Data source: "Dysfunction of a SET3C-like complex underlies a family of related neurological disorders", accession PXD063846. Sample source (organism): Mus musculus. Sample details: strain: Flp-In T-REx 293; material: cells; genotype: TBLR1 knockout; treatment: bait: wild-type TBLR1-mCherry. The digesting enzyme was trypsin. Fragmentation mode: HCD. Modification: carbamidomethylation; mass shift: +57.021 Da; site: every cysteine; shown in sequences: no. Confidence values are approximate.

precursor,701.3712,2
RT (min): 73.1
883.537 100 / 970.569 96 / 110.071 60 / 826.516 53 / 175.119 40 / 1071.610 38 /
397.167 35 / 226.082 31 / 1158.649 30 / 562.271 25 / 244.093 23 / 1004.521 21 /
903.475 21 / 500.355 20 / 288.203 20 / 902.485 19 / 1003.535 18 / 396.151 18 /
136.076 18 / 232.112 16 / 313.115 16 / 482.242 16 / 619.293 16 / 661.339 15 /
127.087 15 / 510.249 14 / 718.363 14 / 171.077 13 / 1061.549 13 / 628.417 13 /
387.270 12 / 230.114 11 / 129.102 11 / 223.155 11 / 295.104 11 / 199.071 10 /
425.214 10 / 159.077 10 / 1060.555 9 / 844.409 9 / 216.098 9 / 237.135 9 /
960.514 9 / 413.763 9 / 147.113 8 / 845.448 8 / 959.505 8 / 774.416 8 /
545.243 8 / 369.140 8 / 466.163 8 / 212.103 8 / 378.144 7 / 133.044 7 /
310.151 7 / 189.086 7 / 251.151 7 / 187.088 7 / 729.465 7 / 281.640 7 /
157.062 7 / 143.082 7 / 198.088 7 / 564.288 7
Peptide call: ENSTSGPTQLVLR
P(correct): 0.99
Close rivals: -
Calculated monoisotopic mass: 1400.7260 Da
Error: +1.3 ppm
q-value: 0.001
Measured neutral mass: 1400.728 Da
Specificity: one end was not made by the enzyme
Ion assignments: 175.119: y_1; 288.203: y_2; 387.270: y_3; 500.355: y_4; 628.417: y_5; 729.465: y_6; 826.516: y_7; 413.763: y_7++; 883.537: y_8; 970.569: y_9; 1071.610: y_10; 1158.649: y_11; 244.093: b_2; 226.082: b_2-H2O; 313.115: b_3-H2O; 216.098: a_2; 171.077: internal-ST-H2O; 189.086: internal-ST; 212.103: internal-TQ-H2O; 230.114: internal-TQ